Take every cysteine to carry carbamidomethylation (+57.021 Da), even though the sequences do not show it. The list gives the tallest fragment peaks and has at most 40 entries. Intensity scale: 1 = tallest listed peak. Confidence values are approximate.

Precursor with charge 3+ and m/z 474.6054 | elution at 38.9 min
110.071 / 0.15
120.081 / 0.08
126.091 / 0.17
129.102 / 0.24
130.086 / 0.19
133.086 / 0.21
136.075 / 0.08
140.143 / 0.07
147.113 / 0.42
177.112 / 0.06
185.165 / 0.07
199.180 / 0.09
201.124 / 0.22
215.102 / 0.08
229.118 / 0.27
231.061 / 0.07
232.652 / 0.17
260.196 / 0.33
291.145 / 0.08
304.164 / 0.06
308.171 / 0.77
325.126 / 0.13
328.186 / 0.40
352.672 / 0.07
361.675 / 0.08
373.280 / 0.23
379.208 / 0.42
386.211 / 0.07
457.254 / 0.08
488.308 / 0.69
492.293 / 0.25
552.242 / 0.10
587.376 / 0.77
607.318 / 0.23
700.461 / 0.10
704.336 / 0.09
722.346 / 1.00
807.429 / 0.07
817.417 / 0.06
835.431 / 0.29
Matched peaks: 147.11 [y1]; 260.20 [y2]; 373.28 [y3]; 488.31 [y4]; 587.38 [y5]; 700.46 [y6]; 308.17 [b2]; 379.21 [b3]; 492.29 [b4]; 607.32 [b5]; 304.16 [b5++]; 722.35 [b6]; 361.68 [b6++]; 835.43 [b7]; 129.10 [y1-H2O]; 130.09 [y1-NH3]; 291.15 [b2-NH3]; 704.34 [b6-H2O]; 352.67 [b6-H2O++]; 817.42 [b7-H2O]; 807.43 [a7]; 201.12 [int LD-CO]; 215.10 [int VD]; 229.12 [int LD]; 231.06 [int DD]; 328.19 [int DLV]; 110.07 [imm(H)]; 126.09 [imm(K(ac)-NH3)]
Leading candidate: K[Acetyl]HALDDLVDLIK
How sure: near certain
Calculated monoisotopic mass: 1420.7926 Da | Error: +1.3 ppm | Intensity explained: 87% | Backbone bonds with an ion: 10 of 11 | Organism: Streptomyces coelicolor | Precursor neutral mass: 1420.794 Da

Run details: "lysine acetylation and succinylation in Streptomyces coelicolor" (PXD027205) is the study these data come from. Species sampled: Streptomyces coelicolor. Mycelium from TSB with 50 mM glucose was lysed in urea buffer with deacetylase inhibitors, TCA-precipitated and trypsin-digested. Acetyl- or succinyl-lysine peptides were enriched with antibody beads and run by nanoLC-MS/MS, data-dependent top 20, on a Q Exactive Orbitrap. Sample details: strain: M145; material: mycelium cells; medium: TSB with 50 mM glucose; time: log phase, 2 days. Digested with trypsin. MS instrument: Q Exactive HF-X | fragmentation: HCD.